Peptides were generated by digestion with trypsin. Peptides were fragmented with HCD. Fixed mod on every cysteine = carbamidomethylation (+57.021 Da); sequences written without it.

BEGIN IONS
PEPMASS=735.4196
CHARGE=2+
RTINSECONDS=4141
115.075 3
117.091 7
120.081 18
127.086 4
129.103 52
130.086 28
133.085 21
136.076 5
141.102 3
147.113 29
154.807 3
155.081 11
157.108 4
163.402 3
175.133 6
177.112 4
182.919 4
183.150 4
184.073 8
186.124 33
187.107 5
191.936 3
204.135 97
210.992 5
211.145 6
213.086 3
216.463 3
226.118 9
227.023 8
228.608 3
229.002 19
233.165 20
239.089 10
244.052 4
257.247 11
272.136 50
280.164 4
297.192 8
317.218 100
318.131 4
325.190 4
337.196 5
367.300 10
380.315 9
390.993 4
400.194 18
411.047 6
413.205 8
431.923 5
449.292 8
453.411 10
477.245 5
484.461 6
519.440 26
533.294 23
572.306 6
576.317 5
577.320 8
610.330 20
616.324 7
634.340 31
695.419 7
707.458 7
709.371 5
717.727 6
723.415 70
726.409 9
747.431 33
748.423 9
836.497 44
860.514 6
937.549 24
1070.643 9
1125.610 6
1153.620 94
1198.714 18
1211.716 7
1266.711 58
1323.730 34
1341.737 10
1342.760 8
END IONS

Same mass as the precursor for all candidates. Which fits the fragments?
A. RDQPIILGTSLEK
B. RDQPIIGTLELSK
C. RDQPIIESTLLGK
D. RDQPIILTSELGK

Chosen: D (RDQPIILTSELGK).

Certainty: very high
Peak identities:
129.103,y1-H2O+
130.086,y1-NH3+
147.113,y1+
183.150,internal PI-CO
186.124,y2-H2O+
187.107,y2-NH3+
204.135,y2+
211.145,internal PI
226.118,internal QP
272.136,b2+
317.218,y3+
318.131,internal TSE
400.194,b3+
533.294,y5+
577.320,b10++
610.330,b5+
616.324,y6-H2O+
634.340,y6+
695.419,a6+
723.415,b6+
726.409,precursor-H2O++
747.431,y7+
836.497,b7+
860.514,y8+
937.549,b8+
1070.643,y10+
1153.620,b10+
1198.714,y11+
1266.711,b11+
1323.730,b12+